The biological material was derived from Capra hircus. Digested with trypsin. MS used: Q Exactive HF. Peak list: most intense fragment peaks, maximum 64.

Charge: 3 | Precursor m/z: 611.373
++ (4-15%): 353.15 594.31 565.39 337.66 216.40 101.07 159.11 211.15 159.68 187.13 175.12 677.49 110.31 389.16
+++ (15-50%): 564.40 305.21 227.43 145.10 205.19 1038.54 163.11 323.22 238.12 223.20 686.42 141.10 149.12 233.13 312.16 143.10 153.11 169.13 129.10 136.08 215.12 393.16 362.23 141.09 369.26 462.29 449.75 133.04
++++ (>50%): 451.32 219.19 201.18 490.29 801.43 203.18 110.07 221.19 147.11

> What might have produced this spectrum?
{"[iTRAQ8plex]-GQPVDPASVLLK[iTRAQ8plex]": 0.99}

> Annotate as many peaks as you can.
mz,ion
101.07,imm Q
305.21,intact tag
362.23,b1
451.32,y1
462.29,a2
490.29,b2
564.40,y2
677.49,y3
686.42,b4
801.43,b5
1038.54,b8-H2O

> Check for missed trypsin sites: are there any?
Missed sites: 0.

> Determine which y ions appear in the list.
y1, y2 and y3.

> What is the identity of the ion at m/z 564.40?
Ion y2 is the peak at m/z 564.40: the last 2 residues (LK), charge 1+.

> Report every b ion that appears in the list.
b1, b2, b4 and b5.